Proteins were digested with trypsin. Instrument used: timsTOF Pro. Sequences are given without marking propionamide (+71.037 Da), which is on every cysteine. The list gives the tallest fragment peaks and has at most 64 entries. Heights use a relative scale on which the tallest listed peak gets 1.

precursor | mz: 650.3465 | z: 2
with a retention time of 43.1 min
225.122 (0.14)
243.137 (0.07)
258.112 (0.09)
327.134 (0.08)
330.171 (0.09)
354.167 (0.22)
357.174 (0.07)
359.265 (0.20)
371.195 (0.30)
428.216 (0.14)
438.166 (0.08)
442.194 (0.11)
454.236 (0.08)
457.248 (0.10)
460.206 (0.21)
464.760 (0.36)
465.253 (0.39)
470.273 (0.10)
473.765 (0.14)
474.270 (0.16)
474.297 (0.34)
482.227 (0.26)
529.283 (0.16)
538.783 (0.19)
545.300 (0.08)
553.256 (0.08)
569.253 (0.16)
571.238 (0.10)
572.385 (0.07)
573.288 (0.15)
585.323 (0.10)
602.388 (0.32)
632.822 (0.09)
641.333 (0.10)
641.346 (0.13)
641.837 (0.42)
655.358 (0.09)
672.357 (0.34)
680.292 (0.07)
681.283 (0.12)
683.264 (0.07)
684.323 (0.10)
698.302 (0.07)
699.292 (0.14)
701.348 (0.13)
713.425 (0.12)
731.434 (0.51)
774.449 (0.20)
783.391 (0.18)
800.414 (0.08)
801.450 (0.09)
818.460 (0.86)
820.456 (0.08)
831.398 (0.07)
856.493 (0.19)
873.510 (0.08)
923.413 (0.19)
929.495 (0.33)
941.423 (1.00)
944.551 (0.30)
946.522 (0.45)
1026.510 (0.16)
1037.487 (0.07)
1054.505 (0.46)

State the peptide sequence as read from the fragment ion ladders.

Converting the precursor at m/z 650.3465 (2+) to neutral mass gives 1298.678 Da.

For the y series, read from the C-terminus and start from water plus a proton (19.018):
y(n) 359.265: +340.247 = a gap, left open
y(n) 474.297: +115.032 = D
y(n) 602.388: +128.091 = K
y(n) 731.434: +129.046 = E
y(n) 818.460: +87.026 = S
y(n) 946.522: +128.062 = Q
The whole peptide (MH+) lies 353.16 above the last y ion, matching a gap, left open

b ladder, read from the N-terminal end, beginning with a proton (1.007):
b(n) 225.122: +224.115 = a gap, left open
b(n) 354.167: +129.045 = E
b(n) 482.227: +128.060 = Q
b(n) 569.253: +87.026 = S
b(n) 698.302: +129.049 = E
b(n) 941.423: +243.121 = a mass that would fit D + K, or R + S
b(n) 1054.505: +113.082 = L/I
Mass difference, last b ion to MH+ minus H2O: 227.17 = a mass that would fit K + V

Together the steps give <224.115>EQSEKDL<227.17>, with each open stretch written as its mass. Mass does not tell L from I, so L stands for either.

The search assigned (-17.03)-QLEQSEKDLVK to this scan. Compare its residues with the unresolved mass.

224.115 = (-17.03)-QL (calculated 224.116)
227.17 = VK (calculated 227.163)
Peptide mass: 1298.672 Da (calculated).

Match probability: 99%
Peak identities:
225.12	b_2
243.14	LE internal
354.17	b_3
359.27	y_3
371.20	LEQ internal
460.21	SEKD internal
464.76	y_8-H2O 2+
465.25	y_8-NH3 2+
473.77	y_8 2+
474.27	y_8 2+ iso1
474.30	y_4
482.23	b_4
529.28	y_9-H2O 2+
569.25	b_5
602.39	y_5
641.33	p-H2O 2+
641.84	p-NH3 2+
680.29	b_6-H2O
681.28	b_6-NH3
698.30	b_6
713.43	y_6-H2O
731.43	y_6
818.46	y_7
923.41	b_8-H2O
929.50	y_8-NH3
941.42	b_8
946.52	y_8
1026.51	a_9
1037.49	b_9-NH3
1054.51	b_9